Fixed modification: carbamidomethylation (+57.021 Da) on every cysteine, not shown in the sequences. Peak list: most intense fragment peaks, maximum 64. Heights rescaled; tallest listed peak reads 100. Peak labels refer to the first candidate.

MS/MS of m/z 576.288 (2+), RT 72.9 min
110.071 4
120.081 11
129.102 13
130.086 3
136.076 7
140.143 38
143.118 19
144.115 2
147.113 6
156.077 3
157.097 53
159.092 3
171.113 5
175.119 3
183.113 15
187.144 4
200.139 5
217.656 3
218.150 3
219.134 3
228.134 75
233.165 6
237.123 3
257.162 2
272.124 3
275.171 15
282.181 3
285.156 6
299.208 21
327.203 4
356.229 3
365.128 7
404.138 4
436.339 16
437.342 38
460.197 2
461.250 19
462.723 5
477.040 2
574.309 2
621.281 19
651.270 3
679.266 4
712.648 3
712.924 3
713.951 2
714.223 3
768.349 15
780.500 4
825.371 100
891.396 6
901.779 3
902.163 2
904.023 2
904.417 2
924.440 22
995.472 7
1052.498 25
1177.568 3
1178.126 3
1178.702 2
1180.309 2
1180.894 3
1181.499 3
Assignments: 120.081 -> F immonium | 129.102 -> a2 | 130.086 -> y1-NH3 | 143.118 -> int. AV-CO | 147.113 -> y1 | 157.097 -> b2 | 159.092 -> W immonium | 171.113 -> int. AV | 200.139 -> a3 | 218.150 -> y2 | 228.134 -> b3 | 257.162 -> y3-H2O | 275.171 -> y3 | 285.156 -> int. GAVG | 299.208 -> a4 | 327.203 -> b4 | 365.128 -> int. GFC | 404.138 -> int. CWG | 461.250 -> y4 | 462.723 -> y8²⁺ | 621.281 -> y5 | 768.349 -> y6 | 825.371 -> y7 | 924.440 -> y8 | 995.472 -> y9 | 1052.498 -> y10
Matches:
1) VGAVGFCWGAK [0.99]
Modified residues: only the fixed ones | Chemical formula: C53H78N14O13S | Share of listed intensity explained: 69% | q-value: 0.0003 | Neutral mass: 1150.561 Da

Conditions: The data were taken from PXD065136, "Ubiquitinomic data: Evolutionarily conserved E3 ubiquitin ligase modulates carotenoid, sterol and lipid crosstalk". The sample originates from Phaffia rhodozyma. The proteins were cleaved with trypsin. Spectra were recorded on Q Exactive HF-X using HCD fragmentation.